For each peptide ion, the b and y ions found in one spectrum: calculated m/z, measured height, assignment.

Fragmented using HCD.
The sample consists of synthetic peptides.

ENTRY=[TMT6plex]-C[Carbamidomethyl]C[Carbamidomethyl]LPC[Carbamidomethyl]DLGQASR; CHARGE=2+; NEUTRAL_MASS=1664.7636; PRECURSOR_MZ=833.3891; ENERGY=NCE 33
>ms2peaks
m/z 631.352; intensity 100; assignment y6
m/z 663.316; intensity 66; assignment b3
m/z 1035.426; intensity 56; assignment b6
m/z 1003.463; intensity 54; assignment y9
m/z 550.232; intensity 39; assignment b2
m/z 390.201; intensity 27; assignment b1
m/z 175.119; intensity 21; assignment y1
m/z 1276.577; intensity 11; assignment y11
m/z 1116.547; intensity 9; assignment y10
m/z 746.379; intensity 7; assignment y7
m/z 1148.510; intensity 6; assignment b7
m/z 1205.531; intensity 6; assignment b8
m/z 333.188; intensity 5; assignment y3
m/z 920.399; intensity 5; assignment b5
m/z 262.151; intensity 4; assignment y2
m/z 1333.590; intensity 4; assignment b9
m/z 906.410; intensity 3; assignment y8
m/z 1404.627; intensity 3; assignment b10
m/z 1491.659; intensity 3; assignment b11
m/z 461.247; intensity 2; assignment y4
m/z 502.235; intensity 2; assignment y9^2+
m/z 760.368; intensity 2; assignment b4
END

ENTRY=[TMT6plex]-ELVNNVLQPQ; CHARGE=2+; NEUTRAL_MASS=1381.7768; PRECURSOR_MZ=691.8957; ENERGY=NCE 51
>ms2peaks
m/z 359.213; intensity 100; assignment b1
m/z 472.297; intensity 100; assignment b2
m/z 685.408; intensity 72; assignment b4
m/z 244.129; intensity 64; assignment y2
m/z 147.076; intensity 63; assignment y1
m/z 571.365; intensity 57; assignment b3
m/z 799.451; intensity 43; assignment b5
m/z 898.520; intensity 3; assignment b6
END

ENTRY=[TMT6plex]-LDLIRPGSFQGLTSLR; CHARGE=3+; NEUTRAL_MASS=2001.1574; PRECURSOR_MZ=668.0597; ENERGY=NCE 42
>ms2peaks
m/z 458.281; intensity 100; assignment b2
m/z 175.119; intensity 93; assignment y1
m/z 571.365; intensity 65; assignment b3
m/z 1162.621; intensity 44; assignment y11
m/z 707.406; intensity 43; assignment b11^2+
m/z 772.949; intensity 36; assignment y14^2+
m/z 646.388; intensity 27; assignment y6
m/z 684.449; intensity 24; assignment b4
m/z 343.254; intensity 18; assignment b1
m/z 763.948; intensity 18; assignment b12^2+
m/z 420.779; intensity 17; assignment b5^2+
m/z 774.447; intensity 16; assignment y7
m/z 678.896; intensity 13; assignment b10^2+
m/z 476.283; intensity 11; assignment y4
m/z 614.866; intensity 11; assignment b9^2+
m/z 375.235; intensity 10; assignment y3
m/z 814.472; intensity 10; assignment b13^2+
m/z 830.462; intensity 10; assignment y15^2+
m/z 1065.569; intensity 10; assignment y10
m/z 288.203; intensity 9; assignment y2
m/z 541.332; intensity 9; assignment b8^2+
m/z 921.515; intensity 9; assignment y8
m/z 581.814; intensity 6; assignment y11^2+
m/z 589.367; intensity 6; assignment y5
m/z 857.988; intensity 6; assignment b14^2+
m/z 914.530; intensity 6; assignment b15^2+
m/z 1008.547; intensity 6; assignment y9
m/z 659.865; intensity 4; assignment y12^2+
m/z 716.407; intensity 3; assignment y13^2+
m/z 497.816; intensity 2; assignment b7^2+
m/z 840.550; intensity 2; assignment b5
m/z 1413.805; intensity 1; assignment b11
END

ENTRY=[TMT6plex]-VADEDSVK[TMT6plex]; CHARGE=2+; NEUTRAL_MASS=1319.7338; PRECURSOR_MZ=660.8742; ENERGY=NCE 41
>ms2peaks
m/z 376.276; intensity 100; assignment y1
m/z 515.303; intensity 92; assignment b3
m/z 562.376; intensity 87; assignment y3
m/z 759.372; intensity 83; assignment b5
m/z 329.239; intensity 59; assignment b1
m/z 846.404; intensity 47; assignment b6
m/z 992.510; intensity 34; assignment y7
m/z 806.446; intensity 29; assignment y5
m/z 400.276; intensity 17; assignment b2
m/z 921.473; intensity 14; assignment y6
m/z 644.345; intensity 13; assignment b4
m/z 677.403; intensity 11; assignment y4
m/z 475.344; intensity 10; assignment y2
END

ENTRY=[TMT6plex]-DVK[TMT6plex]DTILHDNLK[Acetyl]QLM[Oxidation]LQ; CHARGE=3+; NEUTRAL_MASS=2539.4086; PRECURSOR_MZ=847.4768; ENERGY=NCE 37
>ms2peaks
m/z 580.803; intensity 100; assignment y9^2+
m/z 805.451; intensity 63; assignment b10^2+
m/z 748.430; intensity 55; assignment b9^2+
m/z 861.993; intensity 55; assignment b11^2+
m/z 622.387; intensity 52; assignment b7^2+
m/z 147.076; intensity 51; assignment y1
m/z 260.160; intensity 46; assignment y2
m/z 947.046; intensity 34; assignment b12^2+
m/z 458.779; intensity 32; assignment b4^2+
m/z 565.845; intensity 29; assignment b6^2+
m/z 690.916; intensity 28; assignment b8^2+
m/z 1011.075; intensity 21; assignment b13^2+
m/z 916.550; intensity 14; assignment b4
m/z 509.303; intensity 13; assignment b5^2+
m/z 345.197; intensity 12; assignment b1
m/z 407.196; intensity 11; assignment y3
m/z 1243.766; intensity 11; assignment b7
m/z 1130.682; intensity 9; assignment b6
m/z 1067.617; intensity 6; assignment b14^2+
m/z 1017.598; intensity 5; assignment b5
m/z 520.280; intensity 3; assignment y4
m/z 801.523; intensity 3; assignment b3
m/z 444.266; intensity 2; assignment b2
m/z 1380.825; intensity 2; assignment b8
m/z 401.265; intensity 1; assignment b3^2+
m/z 649.332; intensity 1; assignment y10^2+
m/z 1141.135; intensity 1; assignment b15^2+
m/z 1495.852; intensity 1; assignment b9
m/z 1722.979; intensity 1; assignment b11
END

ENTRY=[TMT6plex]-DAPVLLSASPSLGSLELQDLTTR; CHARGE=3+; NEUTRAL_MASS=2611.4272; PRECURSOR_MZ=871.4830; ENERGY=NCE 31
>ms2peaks
m/z 1083.625; intensity 100; assignment b9
m/z 725.440; intensity 80; assignment b5
m/z 1232.648; intensity 80; assignment y11
m/z 612.355; intensity 60; assignment b4
m/z 838.524; intensity 60; assignment b6
m/z 1529.817; intensity 60; assignment y14
m/z 765.412; intensity 40; assignment y14^2+
m/z 846.468; intensity 40; assignment y7
m/z 975.511; intensity 40; assignment y8
m/z 490.298; intensity 20; assignment y4
m/z 733.384; intensity 20; assignment y6
m/z 925.556; intensity 20; assignment b7
m/z 996.593; intensity 20; assignment b8
m/z 1175.627; intensity 20; assignment y10
END

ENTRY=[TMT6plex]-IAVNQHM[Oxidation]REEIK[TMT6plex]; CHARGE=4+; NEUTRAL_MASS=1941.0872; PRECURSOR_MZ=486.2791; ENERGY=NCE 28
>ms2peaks
m/z 414.291; intensity 100; assignment b2
m/z 594.324; intensity 100; assignment y7^2+
m/z 513.360; intensity 83; assignment b3
m/z 525.794; intensity 83; assignment y6^2+
m/z 376.276; intensity 67; assignment y1
m/z 485.252; intensity 50; assignment b10^3+
m/z 627.403; intensity 50; assignment b4
m/z 396.552; intensity 33; assignment y7^3+
m/z 446.764; intensity 33; assignment b6^2+
m/z 452.277; intensity 33; assignment y5^2+
m/z 477.252; intensity 33; assignment y9^3+
m/z 489.360; intensity 33; assignment y2
m/z 658.353; intensity 17; assignment y8^2+
m/z 755.461; intensity 17; assignment b5
END

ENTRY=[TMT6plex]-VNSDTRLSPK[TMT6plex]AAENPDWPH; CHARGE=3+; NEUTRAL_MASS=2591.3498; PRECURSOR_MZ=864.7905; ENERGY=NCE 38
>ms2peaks
m/z 156.077; intensity 100; assignment y1
m/z 253.130; intensity 82; assignment y2
m/z 645.341; intensity 52; assignment b4
m/z 1077.581; intensity 38; assignment b16^2+
m/z 971.542; intensity 22; assignment b14^2+
m/z 329.239; intensity 12; assignment b1
m/z 814.480; intensity 10; assignment b11^2+
m/z 914.520; intensity 10; assignment b13^2+
m/z 443.282; intensity 7; assignment b2
m/z 778.962; intensity 6; assignment b10^2+
m/z 849.999; intensity 6; assignment b12^2+
m/z 746.388; intensity 5; assignment b5
m/z 439.209; intensity 4; assignment y3
m/z 651.289; intensity 4; assignment y5
m/z 1020.068; intensity 4; assignment b15^2+
m/z 530.314; intensity 3; assignment b3
m/z 451.748; intensity 2; assignment b6^2+
m/z 902.489; intensity 2; assignment b6
m/z 1102.605; intensity 2; assignment b8
END

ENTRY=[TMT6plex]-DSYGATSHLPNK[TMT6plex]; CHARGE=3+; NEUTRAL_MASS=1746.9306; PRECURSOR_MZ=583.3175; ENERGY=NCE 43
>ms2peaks
m/z 587.371; intensity 100; assignment y3
m/z 723.351; intensity 39; assignment b5
m/z 376.276; intensity 38; assignment y1
m/z 652.314; intensity 35; assignment b4
m/z 824.399; intensity 32; assignment b6
m/z 911.431; intensity 31; assignment b7
m/z 490.319; intensity 26; assignment y2
m/z 595.292; intensity 14; assignment b3
m/z 432.229; intensity 13; assignment b2
m/z 345.197; intensity 11; assignment b1
m/z 700.456; intensity 9; assignment y4
m/z 294.189; intensity 7; assignment y3^2+
m/z 1048.490; intensity 2; assignment b8
END

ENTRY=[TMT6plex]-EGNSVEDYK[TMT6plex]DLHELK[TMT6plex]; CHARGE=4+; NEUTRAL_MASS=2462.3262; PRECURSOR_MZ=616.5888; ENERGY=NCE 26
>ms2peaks
m/z 798.401; intensity 100; assignment b10^2+
m/z 434.776; intensity 95; assignment y5^2+
m/z 616.349; intensity 79; assignment y11^3+
m/z 658.998; intensity 42; assignment b13^3+
m/z 378.234; intensity 37; assignment y4^2+
m/z 615.984; intensity 37; assignment b12^3+
m/z 618.402; intensity 37; assignment y3
m/z 489.360; intensity 32; assignment y2
m/z 501.969; intensity 26; assignment y8^3+
m/z 854.943; intensity 26; assignment b11^2+
m/z 376.276; intensity 16; assignment y1
m/z 696.693; intensity 11; assignment b14^3+
m/z 755.461; intensity 11; assignment y4
m/z 960.447; intensity 11; assignment b7
m/z 540.312; intensity 5; assignment y9^3+
m/z 874.485; intensity 5; assignment y10^2+
END

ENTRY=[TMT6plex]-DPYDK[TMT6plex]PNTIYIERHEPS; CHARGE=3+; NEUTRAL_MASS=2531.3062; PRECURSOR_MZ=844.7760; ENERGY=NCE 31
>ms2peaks
m/z 345.197; intensity 100; assignment b1
m/z 720.340; intensity 61; assignment b4
m/z 906.994; intensity 61; assignment y13^2+
m/z 1094.565; intensity 41; assignment y16^2+
m/z 539.303; intensity 35; assignment b5^2+
m/z 203.103; intensity 23; assignment y2
m/z 751.916; intensity 21; assignment b9^2+
m/z 833.448; intensity 18; assignment b10^2+
m/z 695.374; intensity 14; assignment b8^2+
m/z 625.305; intensity 12; assignment y5
m/z 644.851; intensity 10; assignment b7^2+
m/z 469.204; intensity 7; assignment y4
m/z 954.511; intensity 7; assignment b12^2+
m/z 867.432; intensity 6; assignment y7
m/z 1032.562; intensity 6; assignment b13^2+
m/z 754.348; intensity 5; assignment y6
m/z 889.990; intensity 5; assignment b11^2+
m/z 1165.613; intensity 5; assignment b15^2+
m/z 1143.579; intensity 4; assignment y9
m/z 1455.723; intensity 4; assignment y12
m/z 587.829; intensity 3; assignment b6^2+
m/z 728.365; intensity 3; assignment y12^2+
m/z 106.050; intensity 2; assignment y1
m/z 442.250; intensity 2; assignment b2
m/z 605.313; intensity 2; assignment b3
m/z 964.507; intensity 2; assignment y14^2+
m/z 1244.627; intensity 2; assignment y10
END

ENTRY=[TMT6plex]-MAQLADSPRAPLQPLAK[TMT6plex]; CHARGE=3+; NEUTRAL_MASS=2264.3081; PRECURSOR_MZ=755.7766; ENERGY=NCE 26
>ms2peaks
m/z 703.938; intensity 100; assignment y11^2+
m/z 859.455; intensity 54; assignment b6
m/z 657.450; intensity 37; assignment y4
m/z 953.060; intensity 20; assignment y16^2+
m/z 376.276; intensity 17; assignment y1
m/z 361.211; intensity 15; assignment b1
m/z 560.306; intensity 15; assignment b3
m/z 447.313; intensity 12; assignment y2
m/z 600.324; intensity 12; assignment b9^2+
m/z 673.390; intensity 12; assignment b4
m/z 796.970; intensity 12; assignment y13^2+
m/z 804.940; intensity 12; assignment b13^2+
m/z 946.487; intensity 12; assignment b7
m/z 995.645; intensity 12; assignment y7
m/z 432.248; intensity 10; assignment b2
m/z 660.422; intensity 10; assignment y10^2+
m/z 744.428; intensity 10; assignment b5
m/z 853.512; intensity 10; assignment y14^2+
m/z 761.451; intensity 7; assignment y12^2+
m/z 910.009; intensity 7; assignment b15^2+
m/z 917.541; intensity 7; assignment y15^2+
m/z 945.527; intensity 7; assignment b16^2+
m/z 1066.682; intensity 5; assignment y8
m/z 329.228; intensity 2; assignment y4^2+
m/z 560.397; intensity 2; assignment y3
m/z 635.842; intensity 2; assignment b10^2+
m/z 740.911; intensity 2; assignment b12^2+
m/z 785.508; intensity 2; assignment y5
END

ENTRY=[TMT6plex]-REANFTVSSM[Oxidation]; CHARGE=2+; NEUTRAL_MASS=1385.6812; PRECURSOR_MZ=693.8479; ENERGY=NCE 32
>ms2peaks
m/z 474.759; intensity 100; assignment b6^2+
m/z 567.809; intensity 90; assignment b8^2+
m/z 524.293; intensity 86; assignment b7^2+
m/z 166.053; intensity 85; assignment y1
m/z 253.085; intensity 62; assignment y2
m/z 948.510; intensity 56; assignment b6
m/z 1047.578; intensity 52; assignment b7
m/z 611.325; intensity 44; assignment b9^2+
m/z 340.117; intensity 30; assignment y3
m/z 1134.610; intensity 30; assignment b8
m/z 847.462; intensity 20; assignment b5
m/z 700.394; intensity 18; assignment b4
m/z 424.235; intensity 15; assignment b5^2+
m/z 1221.642; intensity 13; assignment b9
m/z 386.271; intensity 10; assignment b1
m/z 586.351; intensity 6; assignment b3
m/z 439.186; intensity 5; assignment y4
m/z 540.233; intensity 2; assignment y5
END